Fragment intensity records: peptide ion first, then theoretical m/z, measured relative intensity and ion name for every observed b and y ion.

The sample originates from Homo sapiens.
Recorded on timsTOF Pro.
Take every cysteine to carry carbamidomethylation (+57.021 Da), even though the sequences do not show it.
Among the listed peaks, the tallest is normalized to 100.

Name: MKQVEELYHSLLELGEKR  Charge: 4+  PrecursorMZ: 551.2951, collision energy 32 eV
244.139,46 [b4++]
245.143,64 [y4++]
432.257,64 [y3]
487.270,29 [b4]
489.278,100 [y4]
579.784,74 [b9++]
591.336,36 [y10++]
602.362,64 [y5]
616.312,40 [b5]
731.405,54 [y6]
745.355,27 [b6]
844.489,63 [y7]
857.448,16 [b14++]
858.439,8 [b7]
858.452,77 [y14++]
957.573,17 [y8]
1044.605,52 [y9]
1181.664,62 [y10]

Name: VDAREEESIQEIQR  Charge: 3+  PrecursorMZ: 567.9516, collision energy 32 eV
303.178,89 [y2]
545.304,100 [y4]
673.363,68 [y5]
829.369,91 [b7]
873.479,44 [y7]
916.401,50 [b8]

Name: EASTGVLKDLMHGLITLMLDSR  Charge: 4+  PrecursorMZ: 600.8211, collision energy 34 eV
262.151,8 [y2]
377.178,100 [y3]
490.262,53 [y4]
621.302,60 [y5]
658.341,30 [b7]
734.387,68 [y6]
835.434,66 [y7]
948.518,24 [y8]
1057.079,25 [y19++]
1118.624,31 [y10]

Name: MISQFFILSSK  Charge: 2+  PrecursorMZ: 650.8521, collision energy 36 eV
321.177,100 [y3]
434.261,82 [y4]
547.345,46 [y5]
841.482,47 [y7]
1056.572,39 [y9]
1169.656,43 [y10]